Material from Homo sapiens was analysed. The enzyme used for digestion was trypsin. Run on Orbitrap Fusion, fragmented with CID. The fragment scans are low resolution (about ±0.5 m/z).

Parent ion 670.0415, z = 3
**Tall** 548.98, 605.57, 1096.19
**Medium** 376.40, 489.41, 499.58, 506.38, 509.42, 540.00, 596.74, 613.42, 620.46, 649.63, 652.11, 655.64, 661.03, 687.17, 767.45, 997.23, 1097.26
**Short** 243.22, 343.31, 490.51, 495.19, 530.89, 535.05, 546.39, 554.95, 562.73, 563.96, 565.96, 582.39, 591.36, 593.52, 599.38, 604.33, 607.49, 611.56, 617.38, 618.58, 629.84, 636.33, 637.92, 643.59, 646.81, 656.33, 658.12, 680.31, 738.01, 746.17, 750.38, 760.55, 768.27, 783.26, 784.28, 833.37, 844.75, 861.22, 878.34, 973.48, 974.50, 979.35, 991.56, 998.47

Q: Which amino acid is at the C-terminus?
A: The residue is lysine (K).

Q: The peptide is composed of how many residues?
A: Residue count: 12.

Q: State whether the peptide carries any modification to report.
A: Yes, record a TMT 6/10/11-plex tag on the N-terminus and a TMT 6/10/11-plex tag on K12.

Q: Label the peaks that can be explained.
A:
m/z 613.42: y8²⁺
m/z 509.42: b6²⁺
m/z 687.17: y9²⁺ or b9²⁺
m/z 376.40: y1
m/z 489.41: y2
m/z 783.26: b4
m/z 750.38: y4
m/z 629.84: b8²⁺
m/z 760.55: b10²⁺
m/z 565.96: b7²⁺
m/z 991.56: y6
m/z 784.28: b4+i

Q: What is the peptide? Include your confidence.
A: (tmt)-NYEFPHLQNFIK(tmt)
Conf.: 99%

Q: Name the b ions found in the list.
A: b4, b6, b7, b8 and b10.